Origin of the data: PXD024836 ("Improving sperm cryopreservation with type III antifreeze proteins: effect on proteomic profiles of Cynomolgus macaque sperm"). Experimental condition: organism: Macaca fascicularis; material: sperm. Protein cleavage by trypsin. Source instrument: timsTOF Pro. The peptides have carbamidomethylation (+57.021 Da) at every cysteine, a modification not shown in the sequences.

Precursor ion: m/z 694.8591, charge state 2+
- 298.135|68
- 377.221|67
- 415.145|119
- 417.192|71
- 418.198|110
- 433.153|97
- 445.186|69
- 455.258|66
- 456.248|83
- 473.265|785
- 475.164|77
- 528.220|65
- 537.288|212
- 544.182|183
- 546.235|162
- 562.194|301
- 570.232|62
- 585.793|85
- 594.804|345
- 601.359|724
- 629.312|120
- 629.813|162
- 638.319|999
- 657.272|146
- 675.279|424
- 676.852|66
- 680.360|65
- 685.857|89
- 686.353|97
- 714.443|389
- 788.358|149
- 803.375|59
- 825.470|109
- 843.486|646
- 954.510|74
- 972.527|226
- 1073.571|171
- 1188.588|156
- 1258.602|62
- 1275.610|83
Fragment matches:
b3-H2O: 298.135
b4: 417.192
int. SDTE: 433.153
y4-H2O: 455.258
y4: 473.265
int. DTEE: 475.164
b5-H2O: 528.220
y9(2+): 537.288
b5: 546.235
y10-H2O(2+): 585.793
y10(2+): 594.804
y5: 601.359
y11-H2O(2+): 629.312
y11-NH3(2+): 629.813
y11(2+): 638.319
b6-H2O: 657.272
b6: 675.279
precursor-H2O(2+): 685.857
precursor-NH3(2+): 686.353
y6: 714.443
b7: 788.358
y7-H2O: 825.470
y7: 843.486
y8-H2O: 954.510
y8: 972.527
y9: 1073.571
y10: 1188.588
y11-NH3: 1258.602
y11: 1275.610
Possible sequences:
  ISDTEEIKPQTK (about even, 50%)
  LSDTEEIKPQTK (about even, 50%)
These differ only by I and L, which have the same mass.